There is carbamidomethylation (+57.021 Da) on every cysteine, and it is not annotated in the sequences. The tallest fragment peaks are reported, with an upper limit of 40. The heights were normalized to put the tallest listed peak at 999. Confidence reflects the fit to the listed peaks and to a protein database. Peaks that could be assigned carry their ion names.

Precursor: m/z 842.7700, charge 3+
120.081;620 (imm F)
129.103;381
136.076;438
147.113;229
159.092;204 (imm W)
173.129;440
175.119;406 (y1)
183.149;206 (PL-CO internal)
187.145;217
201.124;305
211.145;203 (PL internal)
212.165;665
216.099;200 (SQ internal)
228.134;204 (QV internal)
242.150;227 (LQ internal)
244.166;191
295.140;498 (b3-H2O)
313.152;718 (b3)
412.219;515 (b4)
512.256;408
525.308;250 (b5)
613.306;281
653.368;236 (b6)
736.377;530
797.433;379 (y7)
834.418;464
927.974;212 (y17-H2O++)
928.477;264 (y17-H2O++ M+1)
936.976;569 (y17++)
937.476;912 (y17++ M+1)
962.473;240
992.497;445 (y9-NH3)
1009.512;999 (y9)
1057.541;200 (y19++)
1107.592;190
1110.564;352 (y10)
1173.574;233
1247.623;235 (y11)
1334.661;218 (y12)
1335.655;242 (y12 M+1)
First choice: PSQVLQPLWAASHTPDFFGSALR with an M+1 precursor
Assignment confidence: 90%
Modified residues: none; Molecular formula: C117H173N31O32; Calculated monoisotopic mass: 2524.2863 Da; Matched intensity: 65%; Bond coverage: 10 of 22; Source protein: Integrin alpha-5 (ITGA5, P08648); Residues: 439-461; Measured neutral mass: 2525.288 Da (M+1 peak); Order not fixed by the main ion series: P1-Q3, P7-A11, P15-D16, F17-L22

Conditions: Sample from Homo sapiens. Protease for the digest: trypsin. Spectra were acquired by HCD fragmentation.